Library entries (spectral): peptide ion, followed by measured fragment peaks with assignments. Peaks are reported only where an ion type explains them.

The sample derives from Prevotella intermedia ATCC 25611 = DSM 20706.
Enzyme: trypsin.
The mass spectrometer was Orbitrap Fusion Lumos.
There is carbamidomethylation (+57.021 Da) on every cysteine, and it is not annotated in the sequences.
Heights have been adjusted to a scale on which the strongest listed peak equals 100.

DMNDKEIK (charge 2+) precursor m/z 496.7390
84.080=26 (imm K-NH3)
86.096=18 (imm L/I)
88.039=10 (a1)
104.052=15 (imm M)
129.102=100 (y1-H2O)
130.086=40 (y1-NH3)
147.112=71 (y1)
219.079=97 (a2)
230.077=6 (internal-ND)
242.186=4 (y2-H2O)
244.129=5 (internal-DK)
247.074=18 (b2)
260.196=42 (y2)
358.172=6 (internal-NDK)
361.117=7 (b3)
371.228=13 (y3-H2O)
373.171=5 (internal-DKE)
373.705=14 (y6²⁺)
389.239=9 (y3)
439.226=25 (y7²⁺)
476.144=9 (b4)
486.255=5 (internal-DKEI)
487.214=22 (internal-NDKE)
517.333=18 (y4)
632.360=23 (y5)
715.269=10 (b6-H2O)
716.260=7 (b6-NH3)
728.393=4 (y6-H2O)
729.376=19 (y6-NH3)
733.280=31 (b6)
746.402=62 (y6)
846.362=8 (b7)
Confidence in the match: 99%

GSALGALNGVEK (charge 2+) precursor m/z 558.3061
86.097=27 (imm L/I)
117.066=5 (a2)
129.103=6 (y1-H2O)
145.061=6 (b2)
147.114=10 (y1)
157.134=10 (internal-AL-CO)
171.113=3 (internal-LG)
185.129=6 (internal-AL)
198.089=54 (b3-H2O)
216.100=30 (b3)
242.151=5 (internal-ALG)
258.147=5 (y2-H2O)
276.157=5 (y2)
432.249=8 (y4)
439.234=4 (b6-H2O)
546.292=12 (y5)
549.305=6 (prec-H2O²⁺)
659.378=18 (y6)
730.416=20 (y7)
770.407=4 (y8-NH3)
787.438=100 (y8)
900.520=11 (y9)
971.561=3 (y10)
Confidence in the match: 99%

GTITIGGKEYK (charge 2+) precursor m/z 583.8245
86.096=40 (imm L/I)
129.102=8 (y1-H2O)
130.086=6 (y1-NH3)
136.076=6 (imm Y)
147.113=18 (y1)
159.076=12 (b2)
187.144=18 (internal-TI-CO)
215.139=17 (internal-TI)
243.145=5 (internal-GGK)
244.165=8 (a3)
254.150=31 (b3-H2O)
310.176=30 (y2)
345.214=8 (a4)
355.198=36 (b4-H2O)
372.188=10 (internal-GGKE)
373.208=19 (b4)
397.724=9 (y7²⁺)
448.248=17 (y8²⁺)
468.281=11 (b5-H2O)
504.787=9 (y9²⁺)
574.820=6 (prec-H2O²⁺)
575.322=8 (prec-H2O²⁺+i)
624.337=12 (y5)
681.357=100 (y6)
794.442=50 (y7)
895.489=81 (y8)
1008.572=14 (y9)
Confidence in the match: 99%